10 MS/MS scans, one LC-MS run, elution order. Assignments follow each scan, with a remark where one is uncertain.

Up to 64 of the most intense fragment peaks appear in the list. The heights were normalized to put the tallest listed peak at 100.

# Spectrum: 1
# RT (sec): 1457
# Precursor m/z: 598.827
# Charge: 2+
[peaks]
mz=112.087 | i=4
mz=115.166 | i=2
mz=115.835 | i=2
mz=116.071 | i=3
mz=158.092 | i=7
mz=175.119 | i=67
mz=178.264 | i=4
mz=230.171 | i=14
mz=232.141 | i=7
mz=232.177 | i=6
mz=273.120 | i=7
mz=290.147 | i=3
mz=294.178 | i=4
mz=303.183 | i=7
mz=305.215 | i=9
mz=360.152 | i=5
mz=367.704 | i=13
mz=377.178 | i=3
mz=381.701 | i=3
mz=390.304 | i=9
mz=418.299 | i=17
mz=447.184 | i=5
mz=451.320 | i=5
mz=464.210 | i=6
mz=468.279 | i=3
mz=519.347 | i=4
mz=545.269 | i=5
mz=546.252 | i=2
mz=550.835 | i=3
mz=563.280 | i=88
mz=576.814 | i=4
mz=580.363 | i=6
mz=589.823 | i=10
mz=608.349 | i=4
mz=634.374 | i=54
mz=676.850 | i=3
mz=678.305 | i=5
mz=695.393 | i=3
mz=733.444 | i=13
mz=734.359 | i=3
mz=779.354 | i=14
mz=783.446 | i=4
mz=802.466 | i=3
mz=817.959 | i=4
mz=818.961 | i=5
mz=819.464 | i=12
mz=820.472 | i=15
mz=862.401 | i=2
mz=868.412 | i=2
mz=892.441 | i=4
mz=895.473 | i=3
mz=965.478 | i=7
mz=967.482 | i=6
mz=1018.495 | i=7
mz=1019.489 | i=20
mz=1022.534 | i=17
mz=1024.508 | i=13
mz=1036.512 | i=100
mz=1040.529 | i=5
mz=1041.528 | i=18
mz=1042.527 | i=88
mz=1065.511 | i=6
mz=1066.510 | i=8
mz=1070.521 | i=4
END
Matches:
1. (tmtpro)-ITDVSSDR, very high
Modifications: a TMTpro tag on the N-terminus
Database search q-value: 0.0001
Source protein: Titin (Ttn, A2ASS6)
Location: 20094-20101
Matched peaks:
m/z 112.09: immonium R-NH3
m/z 158.09: y_1-NH3
m/z 175.12: y_1
m/z 273.12: y_2-NH3
m/z 290.15: y_2
m/z 305.22: cleaved tag
m/z 360.15: y_3-NH3
m/z 377.18: y_3
m/z 390.30: a_1
m/z 418.30: b_1
m/z 447.18: y_4-NH3
m/z 464.21: y_4
m/z 519.35: b_2
m/z 545.27: y_5-H2O
m/z 546.25: y_5-NH3
m/z 563.28: y_5
m/z 589.82: precursor-H2O²⁺
m/z 634.37: b_3
m/z 678.31: y_6
m/z 733.44: b_4
m/z 779.35: y_7
m/z 802.47: b_5-H2O
m/z 820.47: b_5
m/z 1022.53: b_7

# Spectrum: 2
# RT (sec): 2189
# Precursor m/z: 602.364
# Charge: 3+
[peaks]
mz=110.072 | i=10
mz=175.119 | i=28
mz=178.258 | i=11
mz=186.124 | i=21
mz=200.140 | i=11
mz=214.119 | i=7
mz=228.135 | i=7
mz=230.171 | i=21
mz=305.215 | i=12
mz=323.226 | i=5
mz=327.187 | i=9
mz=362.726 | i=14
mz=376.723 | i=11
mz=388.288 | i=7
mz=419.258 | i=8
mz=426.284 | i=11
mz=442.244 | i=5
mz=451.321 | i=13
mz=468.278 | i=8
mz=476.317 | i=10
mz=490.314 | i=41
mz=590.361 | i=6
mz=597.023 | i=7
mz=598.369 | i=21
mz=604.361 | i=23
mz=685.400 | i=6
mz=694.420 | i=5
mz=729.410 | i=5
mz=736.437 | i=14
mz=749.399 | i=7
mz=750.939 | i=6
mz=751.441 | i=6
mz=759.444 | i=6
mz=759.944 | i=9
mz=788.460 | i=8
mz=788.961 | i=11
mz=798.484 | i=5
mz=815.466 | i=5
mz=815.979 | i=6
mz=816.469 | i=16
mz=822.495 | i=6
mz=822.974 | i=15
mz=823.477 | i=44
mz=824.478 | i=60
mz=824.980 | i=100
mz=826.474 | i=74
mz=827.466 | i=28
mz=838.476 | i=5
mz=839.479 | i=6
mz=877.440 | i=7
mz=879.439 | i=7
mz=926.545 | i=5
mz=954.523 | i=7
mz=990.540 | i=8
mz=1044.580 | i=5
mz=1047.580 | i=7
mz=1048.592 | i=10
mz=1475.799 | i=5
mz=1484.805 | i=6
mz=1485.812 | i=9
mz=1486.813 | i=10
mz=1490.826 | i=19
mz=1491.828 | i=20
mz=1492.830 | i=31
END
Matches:
1. (tmtpro)-NK(tmtpro)QPMPVNIR, very high
Modifications: a TMTpro tag on the N-terminus and a TMTpro tag on K2
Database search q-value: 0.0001
Source protein: Chromatin target of PRMT1 protein (Chtop, Q9CY57)
Location: 29-38
Matched peaks:
m/z 175.12: y_1
m/z 305.22: cleaved tag
m/z 419.26: b_1
m/z 426.28: b_2²⁺
m/z 490.31: b_3²⁺
m/z 598.37: y_5
m/z 604.36: b_5²⁺
m/z 685.40: y_9-NH3²⁺
m/z 729.41: y_6
m/z 759.44: b_8²⁺
m/z 759.94: b_8²⁺ isotope
m/z 815.98: b_9²⁺
m/z 954.52: y_8

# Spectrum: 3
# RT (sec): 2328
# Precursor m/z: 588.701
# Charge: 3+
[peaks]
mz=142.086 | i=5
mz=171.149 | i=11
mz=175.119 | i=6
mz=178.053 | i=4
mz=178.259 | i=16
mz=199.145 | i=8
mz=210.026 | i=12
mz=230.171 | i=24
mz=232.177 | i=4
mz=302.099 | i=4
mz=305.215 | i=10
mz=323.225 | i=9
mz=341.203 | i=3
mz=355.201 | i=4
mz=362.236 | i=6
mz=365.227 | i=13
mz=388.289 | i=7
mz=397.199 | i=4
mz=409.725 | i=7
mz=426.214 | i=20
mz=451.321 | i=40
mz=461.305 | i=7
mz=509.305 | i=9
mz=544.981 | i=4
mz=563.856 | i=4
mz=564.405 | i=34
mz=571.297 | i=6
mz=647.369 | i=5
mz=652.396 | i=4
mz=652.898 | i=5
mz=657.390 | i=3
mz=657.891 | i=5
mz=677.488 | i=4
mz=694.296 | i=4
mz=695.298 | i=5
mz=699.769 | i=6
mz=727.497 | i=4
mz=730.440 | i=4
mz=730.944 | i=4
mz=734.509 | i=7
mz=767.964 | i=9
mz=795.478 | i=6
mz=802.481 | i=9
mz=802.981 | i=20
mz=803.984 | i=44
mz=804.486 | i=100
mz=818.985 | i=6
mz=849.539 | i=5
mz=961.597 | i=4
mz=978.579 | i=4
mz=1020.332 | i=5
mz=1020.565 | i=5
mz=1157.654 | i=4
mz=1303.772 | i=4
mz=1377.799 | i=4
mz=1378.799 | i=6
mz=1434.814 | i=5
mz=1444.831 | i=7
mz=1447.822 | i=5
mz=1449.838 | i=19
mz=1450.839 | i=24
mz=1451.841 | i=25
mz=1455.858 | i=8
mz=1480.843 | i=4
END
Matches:
1. (tmtpro)-GVGESFK(tmtpro)K(tmtpro), high
Modifications: a TMTpro tag on the N-terminus, a TMTpro tag on K7 and a TMTpro tag on K8
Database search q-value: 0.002
Source protein: Hypoxia up-regulated protein 1 (Hyou1, Q9JKR6)
Location: 523-530
Matched peaks:
m/z 305.22: cleaved tag
m/z 362.24: b_1
m/z 451.32: y_1
m/z 461.31: b_2
m/z 647.37: b_4
m/z 652.40: y_6²⁺
m/z 652.90: y_6²⁺ isotope
m/z 657.39: b_7²⁺
m/z 657.89: b_7²⁺ isotope

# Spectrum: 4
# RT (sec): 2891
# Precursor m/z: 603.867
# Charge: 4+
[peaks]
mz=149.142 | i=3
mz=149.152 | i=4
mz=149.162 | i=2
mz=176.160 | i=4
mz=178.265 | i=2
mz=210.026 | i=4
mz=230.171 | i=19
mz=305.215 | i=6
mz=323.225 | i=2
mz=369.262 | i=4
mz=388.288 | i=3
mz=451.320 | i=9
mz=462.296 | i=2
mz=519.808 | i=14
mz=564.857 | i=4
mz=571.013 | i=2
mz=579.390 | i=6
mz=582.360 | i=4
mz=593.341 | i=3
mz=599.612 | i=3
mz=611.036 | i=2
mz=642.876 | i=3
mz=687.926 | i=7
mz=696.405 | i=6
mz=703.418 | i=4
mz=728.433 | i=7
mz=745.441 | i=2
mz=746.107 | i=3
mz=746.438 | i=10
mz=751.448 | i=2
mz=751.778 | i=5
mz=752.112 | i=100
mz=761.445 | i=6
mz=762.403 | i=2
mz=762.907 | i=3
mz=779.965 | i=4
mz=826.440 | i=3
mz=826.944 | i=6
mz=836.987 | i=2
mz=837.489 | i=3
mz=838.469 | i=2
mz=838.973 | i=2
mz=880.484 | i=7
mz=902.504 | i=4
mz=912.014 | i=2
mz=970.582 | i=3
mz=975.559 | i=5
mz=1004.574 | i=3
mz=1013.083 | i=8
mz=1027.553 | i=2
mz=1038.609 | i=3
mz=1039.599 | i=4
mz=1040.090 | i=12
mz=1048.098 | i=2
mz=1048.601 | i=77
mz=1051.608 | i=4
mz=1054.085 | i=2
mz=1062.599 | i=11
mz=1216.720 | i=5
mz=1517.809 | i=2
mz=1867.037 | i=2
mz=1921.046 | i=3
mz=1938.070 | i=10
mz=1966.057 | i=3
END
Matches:
1. (tmtpro)-K(tmtpro)GEDFVK(tmtpro)NMK(tmtpro), high
Modifications: a TMTpro tag on the N-terminus, a TMTpro tag on K1, a TMTpro tag on K7 and a TMTpro tag on K10
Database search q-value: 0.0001
Source protein: Malate dehydrogenase, mitochondrial (Mdh2, P08249)
Location: 329-338
Matched peaks:
m/z 305.22: cleaved tag
m/z 369.26: b_1²⁺
m/z 451.32: y_1
m/z 462.30: b_3²⁺
m/z 519.81: b_4²⁺
m/z 564.86: y_4²⁺
m/z 582.36: y_2
m/z 593.34: b_5²⁺
m/z 599.61: precursor-NH3⁴⁺
m/z 611.04: b_8³⁺
m/z 642.88: b_6²⁺
m/z 687.93: y_6²⁺
m/z 696.41: y_3
m/z 745.44: y_7²⁺
m/z 838.47: y_9²⁺
m/z 838.97: y_9²⁺ isotope
m/z 1038.61: b_4

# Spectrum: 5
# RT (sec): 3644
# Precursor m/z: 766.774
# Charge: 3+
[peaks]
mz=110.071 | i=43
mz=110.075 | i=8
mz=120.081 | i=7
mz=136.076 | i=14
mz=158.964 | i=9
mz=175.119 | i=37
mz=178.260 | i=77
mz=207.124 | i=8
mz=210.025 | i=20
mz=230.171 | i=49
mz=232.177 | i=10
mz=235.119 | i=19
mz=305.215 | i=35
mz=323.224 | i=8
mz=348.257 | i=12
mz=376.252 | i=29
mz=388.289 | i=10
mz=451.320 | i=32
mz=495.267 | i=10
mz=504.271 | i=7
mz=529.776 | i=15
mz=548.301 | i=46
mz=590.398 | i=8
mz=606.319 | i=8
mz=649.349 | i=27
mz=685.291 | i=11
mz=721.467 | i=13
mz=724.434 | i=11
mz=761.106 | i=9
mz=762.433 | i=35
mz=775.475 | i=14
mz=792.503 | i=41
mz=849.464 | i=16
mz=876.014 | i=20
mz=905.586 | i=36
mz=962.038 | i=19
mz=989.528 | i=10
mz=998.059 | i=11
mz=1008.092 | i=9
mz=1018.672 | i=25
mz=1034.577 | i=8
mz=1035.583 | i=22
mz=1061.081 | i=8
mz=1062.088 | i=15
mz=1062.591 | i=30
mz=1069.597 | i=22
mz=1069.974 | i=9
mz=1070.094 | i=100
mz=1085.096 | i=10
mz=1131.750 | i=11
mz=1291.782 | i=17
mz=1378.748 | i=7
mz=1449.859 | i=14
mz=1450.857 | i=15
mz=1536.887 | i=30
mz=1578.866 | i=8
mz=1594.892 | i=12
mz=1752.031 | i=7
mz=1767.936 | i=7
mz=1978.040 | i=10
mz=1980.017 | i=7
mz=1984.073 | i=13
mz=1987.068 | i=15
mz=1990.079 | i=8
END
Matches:
1. (tmtpro)-AGDTLSGTC(cam)LLIANK(tmtpro)R, very high
Modifications: a TMTpro tag on the N-terminus, carbamidomethylation on C9 and a TMTpro tag on K15
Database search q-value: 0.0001
Source protein: Histone-arginine methyltransferase CARM1 (Carm1, Q9WVG6)
Location: 431-446
Matched peaks:
m/z 175.12: y_1
m/z 305.22: cleaved tag
m/z 348.26: a_1
m/z 376.25: b_1
m/z 548.30: b_3
m/z 590.40: y_2-NH3
m/z 649.35: b_4
m/z 721.47: y_3
m/z 761.11: precursor-NH3³⁺
m/z 762.43: b_5
m/z 775.48: y_4-NH3
m/z 792.50: y_4
m/z 849.46: b_6
m/z 876.01: y_13²⁺
m/z 905.59: y_5
m/z 962.04: y_15²⁺
m/z 989.53: b_8-H2O
m/z 1018.67: y_6
m/z 1131.75: y_7
m/z 1291.78: y_8
m/z 1449.86: y_10
m/z 1450.86: y_10 isotope
m/z 1536.89: y_11

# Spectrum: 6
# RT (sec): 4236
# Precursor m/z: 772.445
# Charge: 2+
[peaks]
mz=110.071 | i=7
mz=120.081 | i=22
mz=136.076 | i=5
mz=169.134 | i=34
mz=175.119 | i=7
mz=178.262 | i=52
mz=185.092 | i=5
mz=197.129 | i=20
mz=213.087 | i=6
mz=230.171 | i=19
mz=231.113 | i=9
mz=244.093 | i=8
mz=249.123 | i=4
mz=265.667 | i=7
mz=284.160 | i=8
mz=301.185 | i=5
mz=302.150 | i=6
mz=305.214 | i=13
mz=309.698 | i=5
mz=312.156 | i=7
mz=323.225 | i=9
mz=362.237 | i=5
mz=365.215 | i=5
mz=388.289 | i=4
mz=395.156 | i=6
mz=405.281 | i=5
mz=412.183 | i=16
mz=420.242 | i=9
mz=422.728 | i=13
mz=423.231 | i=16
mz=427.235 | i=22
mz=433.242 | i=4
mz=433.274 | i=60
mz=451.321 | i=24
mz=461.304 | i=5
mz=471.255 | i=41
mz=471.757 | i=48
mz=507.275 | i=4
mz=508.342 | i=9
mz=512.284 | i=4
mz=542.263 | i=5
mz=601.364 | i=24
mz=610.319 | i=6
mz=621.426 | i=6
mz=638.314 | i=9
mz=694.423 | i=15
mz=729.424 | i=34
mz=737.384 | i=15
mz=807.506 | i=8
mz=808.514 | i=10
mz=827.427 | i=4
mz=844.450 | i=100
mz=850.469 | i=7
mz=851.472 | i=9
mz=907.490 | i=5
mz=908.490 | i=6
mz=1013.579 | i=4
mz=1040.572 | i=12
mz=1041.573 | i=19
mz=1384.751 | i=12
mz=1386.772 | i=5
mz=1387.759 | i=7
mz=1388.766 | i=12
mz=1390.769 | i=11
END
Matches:
1. (tmtpro)-DSMVLGWK(tmtpro), high
Modifications: a TMTpro tag on the N-terminus and a TMTpro tag on K8
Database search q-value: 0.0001
Source protein: Myomesin-1 (Myom1, Q62234)
Location: 930-937
Matched peaks:
m/z 305.21: cleaved tag
m/z 420.24: b_1
m/z 451.32: y_1
m/z 507.28: b_2
m/z 610.32: a_3
m/z 638.31: b_3
m/z 694.42: y_3
m/z 737.38: b_4
m/z 807.51: y_4
m/z 850.47: b_5
m/z 907.49: b_6

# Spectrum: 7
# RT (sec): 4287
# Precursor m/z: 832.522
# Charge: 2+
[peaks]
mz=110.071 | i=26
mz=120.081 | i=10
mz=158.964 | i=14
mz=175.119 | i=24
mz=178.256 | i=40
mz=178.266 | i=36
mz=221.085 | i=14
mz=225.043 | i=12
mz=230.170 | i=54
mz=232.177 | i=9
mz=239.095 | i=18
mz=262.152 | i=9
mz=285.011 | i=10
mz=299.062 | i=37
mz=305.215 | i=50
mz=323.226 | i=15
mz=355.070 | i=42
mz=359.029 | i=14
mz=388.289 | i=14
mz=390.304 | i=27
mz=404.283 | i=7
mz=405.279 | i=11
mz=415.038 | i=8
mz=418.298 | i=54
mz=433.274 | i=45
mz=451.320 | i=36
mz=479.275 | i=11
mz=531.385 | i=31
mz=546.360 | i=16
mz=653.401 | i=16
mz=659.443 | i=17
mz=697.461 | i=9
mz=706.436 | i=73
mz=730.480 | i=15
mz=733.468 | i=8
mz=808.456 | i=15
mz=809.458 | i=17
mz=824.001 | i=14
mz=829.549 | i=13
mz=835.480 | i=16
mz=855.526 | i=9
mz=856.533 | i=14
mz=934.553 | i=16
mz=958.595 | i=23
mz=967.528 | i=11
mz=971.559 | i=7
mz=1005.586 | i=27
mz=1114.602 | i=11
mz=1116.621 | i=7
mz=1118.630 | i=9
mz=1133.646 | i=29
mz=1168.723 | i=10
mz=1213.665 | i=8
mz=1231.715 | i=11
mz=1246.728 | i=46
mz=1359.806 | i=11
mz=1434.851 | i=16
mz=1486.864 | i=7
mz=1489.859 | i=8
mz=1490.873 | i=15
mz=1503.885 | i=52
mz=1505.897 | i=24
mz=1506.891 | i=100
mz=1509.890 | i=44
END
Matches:
1. (tmtpro)-LLQAVEPIHLAR, high
Modifications: a TMTpro tag on the N-terminus
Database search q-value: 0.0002
Source protein: 26S proteasome non-ATPase regulatory subunit 5 (Psmd5, Q8BJY1)
Location: 71-82
Matched peaks:
m/z 110.07: immonium H
m/z 175.12: y_1
m/z 305.22: cleaved tag
m/z 390.30: a_1
m/z 418.30: b_1
m/z 479.28: y_4-NH3
m/z 531.39: b_2
m/z 653.40: b_9²⁺
m/z 659.44: b_3
m/z 706.44: y_6
m/z 730.48: b_4
m/z 824.00: precursor-NH3²⁺
m/z 829.55: b_5
m/z 835.48: y_7
m/z 934.55: y_8
m/z 958.60: b_6
m/z 1005.59: y_9
m/z 1116.62: y_10-NH3
m/z 1133.65: y_10
m/z 1168.72: b_8
m/z 1246.73: y_11

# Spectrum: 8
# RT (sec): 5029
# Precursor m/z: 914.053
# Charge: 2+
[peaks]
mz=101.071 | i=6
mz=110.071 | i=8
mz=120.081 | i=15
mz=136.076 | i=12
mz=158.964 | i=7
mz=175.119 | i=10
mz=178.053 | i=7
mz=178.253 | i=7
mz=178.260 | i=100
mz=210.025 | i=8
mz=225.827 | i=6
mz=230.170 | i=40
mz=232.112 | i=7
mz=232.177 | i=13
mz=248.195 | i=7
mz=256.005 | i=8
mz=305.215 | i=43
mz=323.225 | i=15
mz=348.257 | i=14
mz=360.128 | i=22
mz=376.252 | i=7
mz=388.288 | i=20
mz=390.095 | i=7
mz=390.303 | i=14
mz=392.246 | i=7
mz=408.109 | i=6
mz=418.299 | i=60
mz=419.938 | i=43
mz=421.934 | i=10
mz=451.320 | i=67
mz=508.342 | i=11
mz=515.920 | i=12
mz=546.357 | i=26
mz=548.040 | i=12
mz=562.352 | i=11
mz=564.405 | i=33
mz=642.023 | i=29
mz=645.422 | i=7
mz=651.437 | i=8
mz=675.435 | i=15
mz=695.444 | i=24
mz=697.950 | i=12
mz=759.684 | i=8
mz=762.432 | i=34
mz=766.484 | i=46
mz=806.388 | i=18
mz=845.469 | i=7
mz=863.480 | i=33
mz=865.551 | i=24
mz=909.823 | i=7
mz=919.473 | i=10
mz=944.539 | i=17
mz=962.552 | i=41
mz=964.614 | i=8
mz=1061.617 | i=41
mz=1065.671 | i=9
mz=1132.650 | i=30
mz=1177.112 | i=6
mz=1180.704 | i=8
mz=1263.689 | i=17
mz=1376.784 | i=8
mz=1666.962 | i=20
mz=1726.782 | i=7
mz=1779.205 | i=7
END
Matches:
1. (tmtpro)-IQTDTVVAMLK(tmtpro), very high
Modifications: a TMTpro tag on the N-terminus and a TMTpro tag on K11
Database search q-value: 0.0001
Source protein: Porphobilinogen deaminase (Hmbs, P22907)
Location: 33-43
Matched peaks:
m/z 101.07: immonium Q
m/z 305.22: cleaved tag
m/z 390.30: a_1
m/z 418.30: b_1
m/z 451.32: y_1
m/z 546.36: b_2
m/z 564.41: y_2
m/z 695.44: y_3
m/z 762.43: b_4
m/z 766.48: y_4
m/z 845.47: b_5-H2O
m/z 863.48: b_5
m/z 865.55: y_5
m/z 944.54: b_6-H2O
m/z 962.55: b_6
m/z 964.61: y_6
m/z 1061.62: b_7
m/z 1065.67: y_7
m/z 1132.65: b_8
m/z 1180.70: y_8
m/z 1263.69: b_9
m/z 1376.78: b_10

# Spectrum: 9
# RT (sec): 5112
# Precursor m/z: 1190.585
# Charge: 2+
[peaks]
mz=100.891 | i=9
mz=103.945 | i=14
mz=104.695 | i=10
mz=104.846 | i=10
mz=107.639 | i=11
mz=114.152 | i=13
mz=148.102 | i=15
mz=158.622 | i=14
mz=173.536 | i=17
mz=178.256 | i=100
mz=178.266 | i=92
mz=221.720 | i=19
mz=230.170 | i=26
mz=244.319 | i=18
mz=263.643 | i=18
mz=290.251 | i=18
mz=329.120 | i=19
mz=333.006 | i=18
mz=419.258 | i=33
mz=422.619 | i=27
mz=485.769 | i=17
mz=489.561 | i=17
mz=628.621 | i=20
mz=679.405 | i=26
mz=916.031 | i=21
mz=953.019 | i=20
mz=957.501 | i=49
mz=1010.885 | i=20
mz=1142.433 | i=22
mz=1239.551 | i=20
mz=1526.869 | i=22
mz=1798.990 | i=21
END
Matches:
1. (tmtpro)-NFLYDIAGC(cam)SGNFTVQNR, low
Matched peaks:
m/z 419.26: b_1
m/z 679.41: b_3
m/z 957.50: b_5
m/z 1239.55: y_11

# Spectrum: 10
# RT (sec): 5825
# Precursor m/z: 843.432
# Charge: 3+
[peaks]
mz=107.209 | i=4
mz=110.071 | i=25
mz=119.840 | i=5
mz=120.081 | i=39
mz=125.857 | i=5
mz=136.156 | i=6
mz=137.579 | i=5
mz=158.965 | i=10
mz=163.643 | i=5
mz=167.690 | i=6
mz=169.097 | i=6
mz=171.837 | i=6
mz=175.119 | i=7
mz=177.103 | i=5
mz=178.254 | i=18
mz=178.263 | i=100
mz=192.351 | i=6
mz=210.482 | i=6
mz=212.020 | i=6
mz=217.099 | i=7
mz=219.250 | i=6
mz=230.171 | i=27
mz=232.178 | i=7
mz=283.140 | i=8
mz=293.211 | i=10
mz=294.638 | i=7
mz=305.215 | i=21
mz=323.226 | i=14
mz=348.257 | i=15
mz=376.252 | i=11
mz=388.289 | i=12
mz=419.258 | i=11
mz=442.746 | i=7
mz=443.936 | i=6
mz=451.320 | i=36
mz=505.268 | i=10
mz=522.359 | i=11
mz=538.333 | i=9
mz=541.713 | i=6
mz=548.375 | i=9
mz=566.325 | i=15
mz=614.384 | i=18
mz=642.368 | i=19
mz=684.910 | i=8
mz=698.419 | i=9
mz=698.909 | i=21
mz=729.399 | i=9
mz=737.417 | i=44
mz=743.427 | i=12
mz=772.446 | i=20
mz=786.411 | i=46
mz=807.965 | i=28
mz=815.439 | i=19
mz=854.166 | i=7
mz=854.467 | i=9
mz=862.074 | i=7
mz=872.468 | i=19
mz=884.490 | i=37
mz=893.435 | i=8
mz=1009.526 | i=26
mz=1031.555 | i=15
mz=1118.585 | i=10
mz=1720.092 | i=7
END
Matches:
1. (tmtpro)-AFVDFFSQC(cam)LHEEYK(tmtpro), very high
Modifications: a TMTpro tag on the N-terminus, carbamidomethylation on C9 and a TMTpro tag on K15
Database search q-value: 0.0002
Source protein: Very-long-chain 3-oxoacyl-CoA reductase (Hsd17b12, O70503)
Location: 207-221
Matched peaks:
m/z 110.07: immonium H
m/z 120.08: immonium F
m/z 305.22: cleaved tag
m/z 348.26: a_1
m/z 376.25: b_1
m/z 451.32: y_1
m/z 505.27: y_5²⁺
m/z 614.38: y_2
m/z 737.42: b_4
m/z 743.43: y_3
m/z 854.47: y_4-H2O
m/z 872.47: y_4
m/z 884.49: b_5
m/z 893.44: b_12²⁺
m/z 1009.53: y_5
m/z 1031.56: b_6
m/z 1118.59: b_7

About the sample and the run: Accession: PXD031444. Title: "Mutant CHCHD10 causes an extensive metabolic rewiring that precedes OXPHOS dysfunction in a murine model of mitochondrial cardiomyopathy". Sample origin: Mus musculus. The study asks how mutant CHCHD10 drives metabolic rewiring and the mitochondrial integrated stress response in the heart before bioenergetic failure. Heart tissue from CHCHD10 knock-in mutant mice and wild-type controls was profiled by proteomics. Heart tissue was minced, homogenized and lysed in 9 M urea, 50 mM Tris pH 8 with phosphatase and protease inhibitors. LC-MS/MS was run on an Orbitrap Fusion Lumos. The peptides come from proteins digested with trypsin. How were the spectra acquired? On Orbitrap Fusion Lumos, using HCD.